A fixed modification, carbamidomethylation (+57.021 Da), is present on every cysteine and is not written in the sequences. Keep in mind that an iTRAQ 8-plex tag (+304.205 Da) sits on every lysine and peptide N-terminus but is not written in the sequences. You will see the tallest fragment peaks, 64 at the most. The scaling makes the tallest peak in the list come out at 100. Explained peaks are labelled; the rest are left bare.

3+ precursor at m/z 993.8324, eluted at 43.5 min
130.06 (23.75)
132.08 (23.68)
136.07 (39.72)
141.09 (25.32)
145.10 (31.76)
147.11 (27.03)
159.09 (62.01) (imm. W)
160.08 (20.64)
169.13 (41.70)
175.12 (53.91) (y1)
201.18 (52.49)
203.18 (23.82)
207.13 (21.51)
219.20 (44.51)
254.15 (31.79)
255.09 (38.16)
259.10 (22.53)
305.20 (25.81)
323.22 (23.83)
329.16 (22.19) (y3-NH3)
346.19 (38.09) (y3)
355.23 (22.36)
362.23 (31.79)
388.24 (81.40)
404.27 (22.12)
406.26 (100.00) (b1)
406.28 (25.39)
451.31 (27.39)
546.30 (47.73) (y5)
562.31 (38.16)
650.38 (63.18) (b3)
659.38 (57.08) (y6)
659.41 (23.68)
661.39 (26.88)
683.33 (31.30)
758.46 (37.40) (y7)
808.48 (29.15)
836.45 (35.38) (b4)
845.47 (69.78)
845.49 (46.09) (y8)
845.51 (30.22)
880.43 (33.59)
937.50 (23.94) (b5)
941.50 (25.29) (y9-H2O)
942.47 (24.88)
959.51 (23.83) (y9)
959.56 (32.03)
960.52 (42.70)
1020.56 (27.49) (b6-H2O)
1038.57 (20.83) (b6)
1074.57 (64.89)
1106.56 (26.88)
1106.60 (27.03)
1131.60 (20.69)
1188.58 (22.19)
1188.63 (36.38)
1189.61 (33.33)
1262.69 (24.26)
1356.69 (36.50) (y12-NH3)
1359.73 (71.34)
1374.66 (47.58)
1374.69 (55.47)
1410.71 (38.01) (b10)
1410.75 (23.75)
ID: TPFWTTNSGNPVWNNNSVLTVGNR
Conf.: confident
Also possible: n/a
Modified residues: only the fixed ones
Calculated mass: 2978.4942 Da
Precursor error: -6.3 ppm
Bonds covered: 13 of 23
Protein match: Catalase (Ahy_A08g037744, A0A445BRP0)
Residues: 14-37
Species: Arachis hypogaea

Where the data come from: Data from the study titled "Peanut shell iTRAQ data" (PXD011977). The sample material stems from Arachis hypogaea. The sample: run type: fraction series; material: shell; extract: high-pH reversed-phase peptide fraction; itraq channels: mixed treatment conditions. Protein cleavage by trypsin. Run on TripleTOF 5600.